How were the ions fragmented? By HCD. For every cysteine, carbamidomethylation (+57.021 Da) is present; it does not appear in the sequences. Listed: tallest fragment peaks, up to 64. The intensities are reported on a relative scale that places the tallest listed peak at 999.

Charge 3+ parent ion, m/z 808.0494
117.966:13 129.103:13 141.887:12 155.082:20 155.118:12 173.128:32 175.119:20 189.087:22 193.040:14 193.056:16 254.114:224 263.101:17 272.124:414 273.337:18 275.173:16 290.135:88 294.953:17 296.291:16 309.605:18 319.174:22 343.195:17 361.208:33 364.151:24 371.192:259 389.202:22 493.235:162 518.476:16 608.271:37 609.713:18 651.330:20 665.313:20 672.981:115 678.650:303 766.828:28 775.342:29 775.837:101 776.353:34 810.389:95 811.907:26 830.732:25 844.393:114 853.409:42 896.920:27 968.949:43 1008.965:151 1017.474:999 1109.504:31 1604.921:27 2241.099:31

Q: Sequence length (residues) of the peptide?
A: Peptide length = 24 residues.

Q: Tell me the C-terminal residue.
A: Residue: arginine (R).

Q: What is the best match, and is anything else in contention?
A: STTVPGSSSGPLQNHQHVDSSSGR
Certainty: very strong

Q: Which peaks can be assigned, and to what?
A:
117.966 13 unassigned
129.103 13 unassigned
141.887 12 unassigned
155.082 20 int PG
155.118 12 unassigned
173.128 32 unassigned
175.119 20 y1
189.087 22 b2
193.040 14 unassigned
193.056 16 unassigned
254.114 224 unassigned
263.101 17 unassigned
272.124 414 b3-H2O
273.337 18 unassigned
275.173 16 unassigned
290.135 88 b3
294.953 17 unassigned
296.291 16 unassigned
309.605 18 unassigned
319.174 22 y3
343.195 17 unassigned
361.208 33 a4
364.151 24 unassigned
371.192 259 b4-H2O
389.202 22 b4
493.235 162 y5
518.476 16 unassigned
608.271 37 y6
609.713 18 unassigned
651.330 20 unassigned
665.313 20 unassigned
672.981 115 unassigned
678.650 303 unassigned
766.828 28 unassigned
775.342 29 unassigned
775.837 101 unassigned
776.353 34 unassigned
810.389 95 unassigned
811.907 26 unassigned
830.732 25 unassigned
844.393 114 y8
853.409 42 y16(2+)
896.920 27 y17(2+)
968.949 43 y19(2+)
1008.965 151 b20(2+)
1017.474 999 y20(2+)
1109.504 31 y10
1604.921 27 unassigned
2241.099 31 unassigned

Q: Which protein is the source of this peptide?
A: AMMECR1-like protein (AMMECR1L, Q6DCA0), residues 38 to 61.

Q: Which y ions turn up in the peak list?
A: y1, y3, y5, y6, y8, y10, y16, y17, y19 and y20.